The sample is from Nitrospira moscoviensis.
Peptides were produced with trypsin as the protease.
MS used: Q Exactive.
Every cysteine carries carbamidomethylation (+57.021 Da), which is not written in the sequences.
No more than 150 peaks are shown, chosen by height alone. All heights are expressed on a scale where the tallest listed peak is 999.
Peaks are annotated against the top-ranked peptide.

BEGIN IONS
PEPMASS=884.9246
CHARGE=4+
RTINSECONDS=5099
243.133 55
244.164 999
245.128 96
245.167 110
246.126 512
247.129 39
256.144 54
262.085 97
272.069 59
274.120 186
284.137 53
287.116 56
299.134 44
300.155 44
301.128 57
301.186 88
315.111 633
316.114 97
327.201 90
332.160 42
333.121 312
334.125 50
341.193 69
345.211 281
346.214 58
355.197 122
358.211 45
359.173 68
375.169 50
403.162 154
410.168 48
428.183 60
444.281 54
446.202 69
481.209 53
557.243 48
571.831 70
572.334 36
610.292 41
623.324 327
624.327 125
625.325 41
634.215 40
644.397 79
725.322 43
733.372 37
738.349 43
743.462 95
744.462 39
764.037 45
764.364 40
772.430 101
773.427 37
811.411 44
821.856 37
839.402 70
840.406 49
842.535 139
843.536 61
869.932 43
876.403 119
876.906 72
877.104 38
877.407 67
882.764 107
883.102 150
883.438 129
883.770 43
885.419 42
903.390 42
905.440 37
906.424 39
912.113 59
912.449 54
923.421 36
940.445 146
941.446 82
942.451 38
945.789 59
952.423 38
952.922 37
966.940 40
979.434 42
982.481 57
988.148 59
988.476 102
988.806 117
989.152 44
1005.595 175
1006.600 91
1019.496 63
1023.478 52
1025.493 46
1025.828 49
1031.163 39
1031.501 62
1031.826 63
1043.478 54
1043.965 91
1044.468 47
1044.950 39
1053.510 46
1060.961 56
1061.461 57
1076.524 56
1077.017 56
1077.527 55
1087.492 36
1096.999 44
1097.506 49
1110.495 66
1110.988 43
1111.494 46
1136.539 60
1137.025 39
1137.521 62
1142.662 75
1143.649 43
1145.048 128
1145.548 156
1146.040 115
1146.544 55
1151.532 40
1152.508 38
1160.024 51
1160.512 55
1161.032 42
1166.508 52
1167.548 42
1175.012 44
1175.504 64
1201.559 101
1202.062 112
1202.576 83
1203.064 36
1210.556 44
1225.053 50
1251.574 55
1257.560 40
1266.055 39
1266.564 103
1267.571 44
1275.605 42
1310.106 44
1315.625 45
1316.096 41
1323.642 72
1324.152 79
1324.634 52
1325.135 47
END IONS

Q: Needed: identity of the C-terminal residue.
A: K (lysine).

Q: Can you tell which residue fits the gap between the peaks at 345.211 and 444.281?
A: The peaks are 99.070 apart, matching valine (V) with residue mass 99.068.

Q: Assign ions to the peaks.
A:
y2: 244.164
y3: 345.211
y4: 444.281
y6: 644.397
y7: 743.462
y8: 842.535
y9: 1005.595
y10: 1142.662
y10++: 571.831
y12++: 733.372
y19++: 1076.524
y20++: 1145.048
y23++: 1323.642
y23+++: 882.764
y27+++: 988.148
y28+++: 1031.163
b3: 333.121
b4: 446.202
y3-H2O: 327.201
y20-NH3++: 1136.539
b3-H2O: 315.111
b5-H2O: 557.243
internal-LE: 243.133
internal-PF: 245.128
internal-CL-CO: 246.126
internal-TC: 262.085
internal-CL: 274.120
internal-LEG: 300.155
internal-YH: 301.128
internal-SPF: 332.160
internal-PFL: 358.211
internal-TCL: 375.169
internal-CLE: 403.162
internal-PFLHD: 610.292
internal-PFLHDD: 725.322
y2 isotope: 245.167
internal-CL-CO isotope: 247.129
b3-H2O isotope: 316.114
b3 isotope: 334.125
y3 isotope: 346.214
y10++ isotope: 572.334
y7 isotope: 744.462
y8 isotope: 843.536
y23+++ isotope: 883.102
y23+++ 2nd isotope: 883.438
y23+++ 3rd isotope: 883.770
y27+++ isotope: 988.476
y27+++ 2nd isotope: 988.806
y9 isotope: 1006.600
y28+++ isotope: 1031.501
y19++ isotope: 1077.017
y19++ 2nd isotope: 1077.527
y20++ isotope: 1145.548
y20++ 2nd isotope: 1146.040
y20++ 3rd isotope: 1146.544
y23++ isotope: 1324.152

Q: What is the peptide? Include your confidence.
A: ATCLEGATSPFLHDDLANGTCYHYVVTVVTPK
Probability correct: 0.99

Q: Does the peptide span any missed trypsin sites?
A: Missed sites: 0.

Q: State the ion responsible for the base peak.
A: The identity of the m/z 244.164 peak is y2: the last 2 residues (PK), charge 1+.

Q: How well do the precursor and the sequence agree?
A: With a calculated m/z of 884.9261, the error comes to -1.7 ppm.